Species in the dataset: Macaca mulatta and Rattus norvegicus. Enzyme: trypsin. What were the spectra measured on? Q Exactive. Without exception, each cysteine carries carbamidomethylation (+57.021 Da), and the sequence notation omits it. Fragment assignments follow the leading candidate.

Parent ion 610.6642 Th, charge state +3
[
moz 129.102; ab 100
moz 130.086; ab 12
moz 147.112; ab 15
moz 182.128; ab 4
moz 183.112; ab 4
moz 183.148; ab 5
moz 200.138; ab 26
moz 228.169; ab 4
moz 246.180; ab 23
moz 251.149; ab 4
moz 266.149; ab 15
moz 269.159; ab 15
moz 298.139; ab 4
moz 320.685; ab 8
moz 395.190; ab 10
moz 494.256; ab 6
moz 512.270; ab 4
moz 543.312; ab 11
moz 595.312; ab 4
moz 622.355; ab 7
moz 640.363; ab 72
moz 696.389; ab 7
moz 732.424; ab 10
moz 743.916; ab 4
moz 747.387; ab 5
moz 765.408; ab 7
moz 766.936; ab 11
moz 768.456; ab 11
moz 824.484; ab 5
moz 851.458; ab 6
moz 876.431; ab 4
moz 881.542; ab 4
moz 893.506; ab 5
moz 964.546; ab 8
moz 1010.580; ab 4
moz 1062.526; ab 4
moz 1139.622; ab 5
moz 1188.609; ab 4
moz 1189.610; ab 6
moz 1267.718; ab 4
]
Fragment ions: y1+ 147.112, y2+ 246.180, y5+ 543.312, y6+ 640.363, y6++ 320.685, y7+ 768.456, y8+ 881.542, y9+ 1010.580, y10+ 1139.622, y11+ 1267.718, y13++ 732.424, b2+ 200.138, b9+ 1062.526, y1-H2O+ 129.102, y1-NH3+ 130.086, y2-H2O+ 228.169, y6-H2O+ 622.355, y14-H3PO4++ 766.936, b2-H2O+ 182.128, b2-NH3+ 183.112, b3-H3PO4+ 269.159, b8-H3PO4+ 851.458, b9-H3PO4+ 964.546, b14-H3PO4++ 743.916, PPA internal 266.149, PAE internal 298.139, PPAE internal 395.190, PPAEV internal 494.256, PVKEEI internal 696.389
Sequences that fit:
1. AKS(ph)PVKEEIKPPAEVK, 99%
Mods: phosphorylation on S3
Chemical formula: C79H137N20O27P
Calculated monoisotopic mass: 1828.9700 Da
Precursor mass error: +0.4 ppm
Source protein: Neurofilament heavy polypeptide (Nefh, P16884)
Position in protein: 786-801
Neutral mass: 1828.971 Da
Order not shown by the fragments: A1-K2, P4-V5, P12-E14